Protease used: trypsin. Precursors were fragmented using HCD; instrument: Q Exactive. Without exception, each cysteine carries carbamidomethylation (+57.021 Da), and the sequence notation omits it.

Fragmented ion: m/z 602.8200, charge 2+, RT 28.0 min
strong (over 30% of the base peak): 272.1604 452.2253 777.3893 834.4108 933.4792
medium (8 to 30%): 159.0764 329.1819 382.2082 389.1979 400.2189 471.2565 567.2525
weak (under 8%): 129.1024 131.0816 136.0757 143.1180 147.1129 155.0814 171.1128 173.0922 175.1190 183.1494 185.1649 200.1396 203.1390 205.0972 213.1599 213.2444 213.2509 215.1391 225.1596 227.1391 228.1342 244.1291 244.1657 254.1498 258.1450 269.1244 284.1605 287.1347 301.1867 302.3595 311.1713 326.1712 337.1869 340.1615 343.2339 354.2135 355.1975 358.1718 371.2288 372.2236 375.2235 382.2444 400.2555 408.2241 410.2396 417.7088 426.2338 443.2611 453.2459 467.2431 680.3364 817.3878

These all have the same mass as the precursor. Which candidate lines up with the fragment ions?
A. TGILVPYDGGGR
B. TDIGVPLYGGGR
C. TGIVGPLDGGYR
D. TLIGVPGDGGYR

TGIVGPLDGGYR, choice C.

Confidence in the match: 99%
Matched peaks:
  131.0816 a2
  136.0757 imm(Y)
  143.1180 int(GI-CO)
  155.0814 int(GP)
  159.0764 b2
  171.1128 int(GI)
  175.1190 y1
  185.1649 int(IV-CO)
  213.1599 int(IV)
  244.1657 a3
  254.1498 b3-H2O
  272.1604 b3
  326.1712 int(PLD)
  343.2339 a4
  371.2288 b4
  389.1979 y7++
  410.2396 b5-H2O
  417.7088 y8++
  452.2253 y4
  467.2431 y9++
  567.2525 y5
  680.3364 y6
  777.3893 y7
  817.3878 y8-NH3
  834.4108 y8
  933.4792 y9